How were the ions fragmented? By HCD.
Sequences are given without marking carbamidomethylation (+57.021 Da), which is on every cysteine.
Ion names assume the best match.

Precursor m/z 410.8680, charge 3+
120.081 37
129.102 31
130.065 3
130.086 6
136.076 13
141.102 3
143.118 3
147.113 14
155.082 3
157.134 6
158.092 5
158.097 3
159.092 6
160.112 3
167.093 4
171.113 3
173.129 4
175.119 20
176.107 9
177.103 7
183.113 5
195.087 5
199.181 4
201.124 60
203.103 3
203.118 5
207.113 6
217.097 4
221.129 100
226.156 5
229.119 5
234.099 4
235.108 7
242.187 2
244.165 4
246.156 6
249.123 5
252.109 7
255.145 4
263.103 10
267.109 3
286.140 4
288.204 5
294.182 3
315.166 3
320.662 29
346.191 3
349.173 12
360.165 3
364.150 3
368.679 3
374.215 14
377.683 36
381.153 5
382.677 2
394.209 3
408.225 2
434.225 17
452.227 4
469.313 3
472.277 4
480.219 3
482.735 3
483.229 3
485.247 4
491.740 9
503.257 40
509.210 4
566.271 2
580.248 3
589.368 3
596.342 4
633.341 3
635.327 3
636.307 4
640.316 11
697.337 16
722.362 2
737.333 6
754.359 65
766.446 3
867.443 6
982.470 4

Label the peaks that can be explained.
  120.081 imm. F
  143.118 internal-LG-CO
  158.092 y1-NH3
  167.093 internal-GH-CO
  171.113 internal-LG
  175.119 y1
  195.087 internal-GH
  201.124 internal-DL-CO
  221.129 a2
  229.119 internal-DL
  235.108 internal-FD-CO
  246.156 y2
  249.123 b2
  252.109 internal-GGH
  263.103 internal-FD
  267.109 internal-HE
  286.140 internal-DLG
  320.662 y5²⁺
  349.173 y6²⁺
  364.150 b3
  368.679 y7-H2O²⁺
  374.215 y3
  377.683 y7²⁺
  381.153 internal-GGHE
  434.225 y8²⁺
  482.735 y9-H2O²⁺
  483.229 y9-NH3²⁺
  485.247 y4-H2O
  491.740 y9²⁺
  503.257 y4
  640.316 y5
  697.337 y6
  737.333 y7-NH3
  754.359 y7
  867.443 y8
  982.470 y9

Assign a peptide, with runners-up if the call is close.
TFDLGGHEQAR
Match probability: 0.99

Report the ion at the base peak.
Peak at m/z 221.129, assigned a2: the first 2 residues (TF), charge 1+, minus CO.